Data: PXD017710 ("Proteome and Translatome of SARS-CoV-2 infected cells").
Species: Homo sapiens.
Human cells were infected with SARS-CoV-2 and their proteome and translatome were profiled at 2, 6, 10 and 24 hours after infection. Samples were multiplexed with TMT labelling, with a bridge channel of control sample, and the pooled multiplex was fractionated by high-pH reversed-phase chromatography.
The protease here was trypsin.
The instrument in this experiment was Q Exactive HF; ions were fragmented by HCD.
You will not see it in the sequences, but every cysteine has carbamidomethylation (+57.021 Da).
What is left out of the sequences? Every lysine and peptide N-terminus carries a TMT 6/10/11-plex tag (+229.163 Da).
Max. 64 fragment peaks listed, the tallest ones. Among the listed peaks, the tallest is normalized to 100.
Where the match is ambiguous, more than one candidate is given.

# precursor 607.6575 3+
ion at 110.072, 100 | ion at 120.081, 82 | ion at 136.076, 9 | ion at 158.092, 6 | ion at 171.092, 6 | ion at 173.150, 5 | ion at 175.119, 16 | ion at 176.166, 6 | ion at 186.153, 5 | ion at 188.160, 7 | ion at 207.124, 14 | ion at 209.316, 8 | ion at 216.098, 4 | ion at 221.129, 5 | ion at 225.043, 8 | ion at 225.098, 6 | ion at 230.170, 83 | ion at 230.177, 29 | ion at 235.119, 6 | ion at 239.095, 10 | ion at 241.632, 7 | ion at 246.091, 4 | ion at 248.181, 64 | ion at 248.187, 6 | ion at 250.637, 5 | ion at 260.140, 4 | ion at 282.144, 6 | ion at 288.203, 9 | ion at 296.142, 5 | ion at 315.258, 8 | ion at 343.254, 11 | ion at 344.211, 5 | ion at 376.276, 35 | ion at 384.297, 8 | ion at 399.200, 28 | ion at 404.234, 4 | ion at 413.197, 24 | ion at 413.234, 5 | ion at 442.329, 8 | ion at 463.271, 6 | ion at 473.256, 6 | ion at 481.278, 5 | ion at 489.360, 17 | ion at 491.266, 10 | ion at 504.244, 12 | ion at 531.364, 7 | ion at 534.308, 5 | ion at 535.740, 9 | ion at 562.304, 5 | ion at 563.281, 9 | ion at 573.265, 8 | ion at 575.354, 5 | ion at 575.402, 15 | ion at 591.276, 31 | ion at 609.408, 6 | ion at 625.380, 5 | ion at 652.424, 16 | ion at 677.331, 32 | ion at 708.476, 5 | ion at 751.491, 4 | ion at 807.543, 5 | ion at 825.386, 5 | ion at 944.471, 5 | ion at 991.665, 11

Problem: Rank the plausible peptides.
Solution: NCSPHMNVYLK [secure]

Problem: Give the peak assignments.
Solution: 110.072: H immonium, 136.076: Y immonium, 230.170: intact tag, 344.211: b1+, 376.276: y1+, 413.197: b5++, 489.360: y2+, 504.244: b2+, 535.740: b7++, 563.281: a3+, 573.265: b3-H2O+, 591.276: b3+, 652.424: y3+, 751.491: y4+, 825.386: b5+

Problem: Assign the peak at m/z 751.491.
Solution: m/z 751.491, ion y4+, the last 4 residues (VYLK), charge 1+.

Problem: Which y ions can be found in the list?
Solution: y1, y2, y3 and y4.

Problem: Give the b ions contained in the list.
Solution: b1, b2, b3, b5 and b7.